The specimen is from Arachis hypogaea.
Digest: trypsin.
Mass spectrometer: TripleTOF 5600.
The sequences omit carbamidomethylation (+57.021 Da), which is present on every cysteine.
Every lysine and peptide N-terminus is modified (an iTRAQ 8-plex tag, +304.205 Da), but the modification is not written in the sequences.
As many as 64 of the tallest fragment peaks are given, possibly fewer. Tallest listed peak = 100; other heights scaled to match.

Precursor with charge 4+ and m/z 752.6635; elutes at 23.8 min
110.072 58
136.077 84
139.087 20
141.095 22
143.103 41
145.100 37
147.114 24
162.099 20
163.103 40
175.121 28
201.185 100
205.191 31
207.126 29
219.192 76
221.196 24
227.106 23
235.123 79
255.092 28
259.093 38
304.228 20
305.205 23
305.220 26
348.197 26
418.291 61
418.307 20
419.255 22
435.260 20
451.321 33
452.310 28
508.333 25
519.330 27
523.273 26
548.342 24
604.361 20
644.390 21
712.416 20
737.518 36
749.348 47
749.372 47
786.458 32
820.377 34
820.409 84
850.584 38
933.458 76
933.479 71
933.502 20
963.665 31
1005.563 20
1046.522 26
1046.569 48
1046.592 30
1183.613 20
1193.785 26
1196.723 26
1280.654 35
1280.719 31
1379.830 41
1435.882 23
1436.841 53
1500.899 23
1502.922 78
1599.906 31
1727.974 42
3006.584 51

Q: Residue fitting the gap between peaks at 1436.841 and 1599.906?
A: The residue matching the gap of 163.065 is tyrosine (Y), residue mass 163.063.

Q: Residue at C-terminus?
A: R = arginine.

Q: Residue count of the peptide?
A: 21 residues long.

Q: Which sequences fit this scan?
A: KLITEADGYQPHLIAPEQGYR
Estimated confidence: 99%

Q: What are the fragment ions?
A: y1 (175.12) | y6 (749.35) | y7 (820.41) | y8 (933.48) | y9 (1046.57) | y10 (1183.61) | y11 (1280.65) | b1 (737.52) | b2 (850.58) | b3 (963.67) | b5 (1193.79) | b7 (1379.83) | b8 (1436.84) | b9 (1599.91) | b10 (1727.97) | immonium H (110.07) | immonium Y (136.08)

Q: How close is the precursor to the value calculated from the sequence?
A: Since the calculated m/z is 752.6670, the error works out to -4.6 ppm.

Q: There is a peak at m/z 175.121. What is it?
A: Identity of m/z 175.121: y1 - the last residue (R), charge 1+.

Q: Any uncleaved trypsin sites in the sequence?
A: 1: after K1.

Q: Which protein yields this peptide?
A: Dynamin-type G domain-containing protein (Ahy_B05g078854, A0A444Z8B7), residues 388 to 408 (other genes whose proteins hold it: 5).